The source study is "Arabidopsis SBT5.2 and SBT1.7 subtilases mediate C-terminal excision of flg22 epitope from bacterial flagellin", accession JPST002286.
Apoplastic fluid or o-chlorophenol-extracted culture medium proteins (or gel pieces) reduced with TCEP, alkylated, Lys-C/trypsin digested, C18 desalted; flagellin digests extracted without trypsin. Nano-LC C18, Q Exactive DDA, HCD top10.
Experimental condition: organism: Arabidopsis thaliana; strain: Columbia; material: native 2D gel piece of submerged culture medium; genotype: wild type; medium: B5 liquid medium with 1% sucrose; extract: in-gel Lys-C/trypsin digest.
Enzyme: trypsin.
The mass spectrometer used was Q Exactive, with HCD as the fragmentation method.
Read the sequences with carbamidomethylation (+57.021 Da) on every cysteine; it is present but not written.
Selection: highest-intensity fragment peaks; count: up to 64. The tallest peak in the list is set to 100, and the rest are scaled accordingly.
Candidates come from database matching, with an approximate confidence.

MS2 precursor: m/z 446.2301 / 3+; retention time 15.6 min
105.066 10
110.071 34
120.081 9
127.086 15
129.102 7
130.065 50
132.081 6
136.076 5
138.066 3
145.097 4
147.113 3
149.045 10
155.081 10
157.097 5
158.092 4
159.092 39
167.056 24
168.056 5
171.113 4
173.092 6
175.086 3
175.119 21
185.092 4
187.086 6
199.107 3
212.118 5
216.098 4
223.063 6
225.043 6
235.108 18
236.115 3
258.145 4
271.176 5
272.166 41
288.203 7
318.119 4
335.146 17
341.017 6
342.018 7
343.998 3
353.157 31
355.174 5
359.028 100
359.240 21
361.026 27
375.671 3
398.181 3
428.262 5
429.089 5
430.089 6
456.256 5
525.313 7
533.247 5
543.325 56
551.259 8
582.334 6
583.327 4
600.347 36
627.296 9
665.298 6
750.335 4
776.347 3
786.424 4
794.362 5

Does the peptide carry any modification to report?
Nope.

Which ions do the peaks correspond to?
110.07 immonium H
127.09 int GP-CO
155.08 int GP
157.10 int PS-CO
158.09 y1-NH3
159.09 immonium W
171.11 int PT-CO
175.12 y1
185.09 int PS
199.11 int PT
216.10 b2
271.18 y2-NH3
272.17 y5²⁺
288.20 y2
335.15 b3-H2O
353.16 b3
359.24 y3
428.26 y4-H2O
525.31 y5-H2O
533.25 b5-H2O
543.33 y5
551.26 b5
582.33 y6-H2O
600.35 y6
776.35 b7-H2O
786.42 y7
794.36 b7

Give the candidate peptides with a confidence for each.
1) SQHPTWGPSAIR | 99%

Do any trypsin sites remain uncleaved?
None were missed.

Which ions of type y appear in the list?
y1, y2, y3, y5, y6 and y7.

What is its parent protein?
CO(2)-response secreted protease (CRSP, Q9LNU1, Arabidopsis thaliana), residues 561 to 572 (shared; other genes: 4).